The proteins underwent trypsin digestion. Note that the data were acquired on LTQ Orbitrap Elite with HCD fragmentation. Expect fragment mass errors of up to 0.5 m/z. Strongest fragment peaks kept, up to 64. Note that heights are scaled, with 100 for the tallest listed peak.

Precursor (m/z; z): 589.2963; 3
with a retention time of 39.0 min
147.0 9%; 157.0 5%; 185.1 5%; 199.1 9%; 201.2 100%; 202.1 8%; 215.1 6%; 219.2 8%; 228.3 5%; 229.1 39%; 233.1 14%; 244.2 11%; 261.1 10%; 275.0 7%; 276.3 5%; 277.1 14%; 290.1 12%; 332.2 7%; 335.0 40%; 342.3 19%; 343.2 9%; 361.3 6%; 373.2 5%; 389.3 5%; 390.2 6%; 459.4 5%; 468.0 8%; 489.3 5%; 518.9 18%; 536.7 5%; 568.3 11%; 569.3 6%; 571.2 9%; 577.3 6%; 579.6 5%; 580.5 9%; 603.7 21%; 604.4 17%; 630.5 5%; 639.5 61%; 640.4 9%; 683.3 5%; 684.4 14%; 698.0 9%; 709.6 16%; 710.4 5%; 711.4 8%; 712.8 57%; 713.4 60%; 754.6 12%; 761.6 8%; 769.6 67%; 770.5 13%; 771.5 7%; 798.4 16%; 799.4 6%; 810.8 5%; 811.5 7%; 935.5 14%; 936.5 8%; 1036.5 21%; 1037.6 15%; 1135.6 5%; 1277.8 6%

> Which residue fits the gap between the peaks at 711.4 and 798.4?
Spacing 87.0 -> serine (S), residue mass 87.0.

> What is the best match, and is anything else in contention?
DIIFAAVTHSSYANEK
Confidence in the match: 99%

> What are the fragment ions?
147.0 y1 +K
276.3 y2 +E
390.2 y3 +N
711.4 y6 +SYA
798.4 y7 +S
935.5 y8 +H
1036.5 y9 +T
518.9 y9++
1135.6 y10 +V
568.3 y10++
603.7 y11++ +A
639.5 y12++ +A
712.8 y13++ +F
769.6 y14++ +I
229.1 b2 +DI
342.3 b3 +I
489.3 b4 +F
373.2 y3-NH3
459.4 y8-H2O++
630.5 y12-H2O++
201.2 a2
799.4 y7 M+1
936.5 y8 M+1

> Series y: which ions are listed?
y1, y2, y3, y6, y7, y8, y9, y10, y11, y12, y13 and y14.

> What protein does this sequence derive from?
Ribonuclease 3 (rnc, B8I7R0, Ruminiclostridium cellulolyticum), residues 25 to 40.

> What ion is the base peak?
The peak at m/z 201.2 is the ion a2, which here means the first 2 residues (DI), charge 1+, minus CO.

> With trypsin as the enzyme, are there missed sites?
Missed cleavages: none.